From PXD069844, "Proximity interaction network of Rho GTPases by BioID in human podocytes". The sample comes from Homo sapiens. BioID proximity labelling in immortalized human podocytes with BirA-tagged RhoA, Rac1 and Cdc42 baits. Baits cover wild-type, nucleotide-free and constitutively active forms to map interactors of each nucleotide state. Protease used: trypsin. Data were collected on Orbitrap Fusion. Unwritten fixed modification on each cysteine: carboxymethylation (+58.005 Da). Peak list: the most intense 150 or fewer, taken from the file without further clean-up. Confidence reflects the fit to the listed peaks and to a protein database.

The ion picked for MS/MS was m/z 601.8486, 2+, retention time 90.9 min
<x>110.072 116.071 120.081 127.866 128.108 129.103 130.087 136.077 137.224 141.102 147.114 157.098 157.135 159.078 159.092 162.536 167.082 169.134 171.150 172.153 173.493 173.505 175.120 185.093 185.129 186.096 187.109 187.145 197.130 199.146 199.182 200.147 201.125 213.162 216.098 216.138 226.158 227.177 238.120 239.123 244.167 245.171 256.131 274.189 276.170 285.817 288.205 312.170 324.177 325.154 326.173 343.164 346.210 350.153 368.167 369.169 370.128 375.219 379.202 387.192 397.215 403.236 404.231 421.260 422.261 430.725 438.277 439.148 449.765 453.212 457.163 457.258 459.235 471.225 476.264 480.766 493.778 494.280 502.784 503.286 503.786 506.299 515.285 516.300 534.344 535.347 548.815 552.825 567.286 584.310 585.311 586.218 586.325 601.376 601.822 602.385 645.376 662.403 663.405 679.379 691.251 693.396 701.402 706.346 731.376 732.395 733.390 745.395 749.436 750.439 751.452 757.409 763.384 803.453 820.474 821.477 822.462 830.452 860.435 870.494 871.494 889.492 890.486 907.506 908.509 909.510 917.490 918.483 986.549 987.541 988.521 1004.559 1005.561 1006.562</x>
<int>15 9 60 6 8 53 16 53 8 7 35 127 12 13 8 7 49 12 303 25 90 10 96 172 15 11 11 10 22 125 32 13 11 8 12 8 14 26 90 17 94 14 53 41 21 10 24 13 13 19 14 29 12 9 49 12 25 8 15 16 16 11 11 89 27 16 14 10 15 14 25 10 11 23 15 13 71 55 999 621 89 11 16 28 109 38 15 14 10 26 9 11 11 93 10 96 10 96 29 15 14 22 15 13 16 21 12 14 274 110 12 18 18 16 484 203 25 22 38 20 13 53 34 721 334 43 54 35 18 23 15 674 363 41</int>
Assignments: {"120.081": "imm. F", "157.098": "int PS-CO", "159.078": "int SA", "167.082": "int PS-H2O", "169.134": "int VP-CO", "171.150": "a2", "172.153": "a2 M+1", "175.120": "y1", "185.093": "int PS", "186.096": "int PS M+1", "197.130": "int VP", "199.146": "b2", "200.147": "b2 M+1", "216.098": "int SQ", "238.120": "int PSA-H2O", "239.123": "int PSA-H2O M+1", "256.131": "int PSA", "274.189": "y2", "343.164": "int PSAS", "375.219": "y6++", "404.231": "y3-NH3", "421.260": "y3", "422.261": "y3 M+1", "471.225": "int PSASQ", "493.778": "y9-H2O++", "494.280": "y9-H2O++ M+1", "502.784": "y9++", "503.286": "y9++ M+1", "503.786": "y9++ M+2", "534.344": "y4", "535.347": "y4 M+1", "584.310": "int PSASQL", "585.311": "int PSASQL M+1", "645.376": "y5-NH3", "662.403": "y5", "663.405": "y5 M+1", "749.436": "y6", "750.439": "y6 M+1", "803.453": "y7-NH3", "820.474": "y7", "821.477": "y7 M+1", "889.492": "y8-H2O", "907.506": "y8", "908.509": "y8 M+1", "909.510": "y8 M+2", "986.549": "y9-H2O", "987.541": "y9-NH3", "1004.559": "y9", "1005.561": "y9 M+1", "1006.562": "y9 M+2"}
Plausible peptides:
* VVPSASQLFVR [secure]
PTMs: none
Molecular formula: C55H91N15O15
Monoisotopic mass: 1201.6819 Da
Mass error: +0.6 ppm
Neutral mass: 1201.683 Da